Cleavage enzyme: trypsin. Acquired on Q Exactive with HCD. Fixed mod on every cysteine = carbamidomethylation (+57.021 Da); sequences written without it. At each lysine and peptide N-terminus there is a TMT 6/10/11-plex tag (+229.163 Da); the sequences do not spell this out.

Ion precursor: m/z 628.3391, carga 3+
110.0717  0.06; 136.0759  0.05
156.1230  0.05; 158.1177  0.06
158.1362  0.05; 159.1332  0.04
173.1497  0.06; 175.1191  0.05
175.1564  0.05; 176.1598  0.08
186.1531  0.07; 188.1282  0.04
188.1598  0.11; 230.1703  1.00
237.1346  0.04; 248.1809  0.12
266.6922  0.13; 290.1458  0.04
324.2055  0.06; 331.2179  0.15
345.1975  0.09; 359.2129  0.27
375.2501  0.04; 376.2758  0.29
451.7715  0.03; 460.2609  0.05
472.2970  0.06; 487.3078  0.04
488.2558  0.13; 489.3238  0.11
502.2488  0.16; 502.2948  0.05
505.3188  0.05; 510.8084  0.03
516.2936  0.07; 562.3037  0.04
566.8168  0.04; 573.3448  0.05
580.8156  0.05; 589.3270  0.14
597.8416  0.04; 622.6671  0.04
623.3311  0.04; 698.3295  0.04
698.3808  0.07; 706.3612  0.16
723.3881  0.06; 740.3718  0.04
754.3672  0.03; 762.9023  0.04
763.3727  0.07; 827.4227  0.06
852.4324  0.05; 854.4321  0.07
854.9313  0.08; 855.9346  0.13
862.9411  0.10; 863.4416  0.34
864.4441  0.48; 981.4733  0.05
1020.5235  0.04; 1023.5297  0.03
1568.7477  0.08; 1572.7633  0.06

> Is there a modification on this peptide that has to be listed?
Yes, this peptide has dioxidation on W7.

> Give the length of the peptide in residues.
Number of residues: 9.

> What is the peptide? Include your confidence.
EEGKEEW[+31.9898]EK [90%]

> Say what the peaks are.
230.1703 is tag ion, 331.2179 is a1, 359.2129 is b1, 376.2758 is y1, 451.7715 is b4++, 460.2609 is a2, 487.3078 is y2-H2O, 488.2558 is b2, 505.3188 is y2, 516.2936 is b5++, 580.8156 is b6++, 622.6671 is prec-NH3+++, 698.3808 is y7++, 706.3612 is y3-NH3, 723.3881 is y3, 754.3672 is b8++, 762.9023 is y8++, 852.4324 is y4, 981.4733 is y5